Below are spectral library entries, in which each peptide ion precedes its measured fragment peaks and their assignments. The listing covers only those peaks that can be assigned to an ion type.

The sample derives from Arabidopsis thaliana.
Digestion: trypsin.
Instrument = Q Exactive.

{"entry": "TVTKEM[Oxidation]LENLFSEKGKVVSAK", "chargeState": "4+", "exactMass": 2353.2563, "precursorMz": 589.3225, "mz": [516.810,646.882,685.043,688.442,703.897,718.723,751.749,768.423,824.970,931.014,963.005,1032.604], "intensity": [7.1,7.8,11.4,10.2,19.1,100.0,10.1,4.3,6.9,9.4,25.6,10.0], "ann": ["y10(2+)","y12(2+)","y18(3+)","y7","y13(2+)","y19(3+)","y20(3+)","y14(2+)","y15(2+)","y17-CH4SO(2+)","y17(2+)","y10"]}
Est. probability: 99%

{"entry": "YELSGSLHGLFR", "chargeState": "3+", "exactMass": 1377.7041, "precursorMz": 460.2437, "mz": [443.750,487.265,492.294,543.804,599.328,629.353,742.437,829.470,886.491,973.522], "intensity": [37.2,95.3,85.4,46.6,25.6,93.1,26.9,17.1,58.4,100.0], "ann": ["y8(2+)","y9(2+)","y4","y10(2+)","y11-H2O(2+)","y5","y6","y7","y8","y9"]}
Est. probability: 99%

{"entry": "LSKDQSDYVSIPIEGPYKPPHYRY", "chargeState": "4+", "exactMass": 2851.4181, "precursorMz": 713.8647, "mz": [416.707,501.252,539.615,553.260,610.817,639.323,659.343,694.844,703.846,718.343,735.356,756.353,760.394,774.365,800.408,808.919,815.380,832.414,865.457,908.977,937.434,960.496,1036.497,1105.518,1123.532,1220.627,1236.617,1277.654,1406.692], "intensity": [3.5,1.8,13.5,3.5,3.6,13.1,1.3,4.8,21.5,1.2,7.8,2.9,11.6,9.4,4.6,100.0,4.6,53.5,4.6,15.3,13.6,4.6,4.6,17.0,15.3,14.7,5.4,15.3,11.4], "ann": ["y6(2+)","y3","y13(3+)","b10-H2O(2+)","y9(2+)","y10(2+)","b6","y11-H2O(2+)","y11(2+)","y5-NH3","y5","b7-H2O","y12(2+)","b7","y13-NH3(2+)","y13(2+)","y6-NH3","y6","y14(2+)","y15(2+)","b8","y7","b9","b10-H2O","b10","y9","b11","y10","y11"]}
Est. probability: 99%